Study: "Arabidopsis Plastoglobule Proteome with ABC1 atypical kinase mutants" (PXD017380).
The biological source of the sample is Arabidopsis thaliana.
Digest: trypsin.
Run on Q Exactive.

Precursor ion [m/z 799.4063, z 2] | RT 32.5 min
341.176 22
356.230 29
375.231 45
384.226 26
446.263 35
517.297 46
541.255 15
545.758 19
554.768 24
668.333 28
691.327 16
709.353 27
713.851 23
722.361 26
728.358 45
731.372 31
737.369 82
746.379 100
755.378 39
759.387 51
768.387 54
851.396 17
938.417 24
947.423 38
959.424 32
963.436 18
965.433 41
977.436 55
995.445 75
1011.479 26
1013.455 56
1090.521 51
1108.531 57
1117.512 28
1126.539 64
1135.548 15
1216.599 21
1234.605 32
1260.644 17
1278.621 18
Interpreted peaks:
- y4+, 446.263
- y5+ +A, 517.297
- y11+, 1013.455
- y12+ +I, 1126.539
- y10-H2O+, 938.417
- y11-H2O+, 995.445
- y12-H2O+, 1108.531
- y12-H2O++, 554.768
Candidate peptides: {"GVTTIIGGGDSVAAVEK with an aluminium ion in place of three protons (+23.958 Da); the site is not settled": "toss-up"}
Observed mass: 1596.798 Da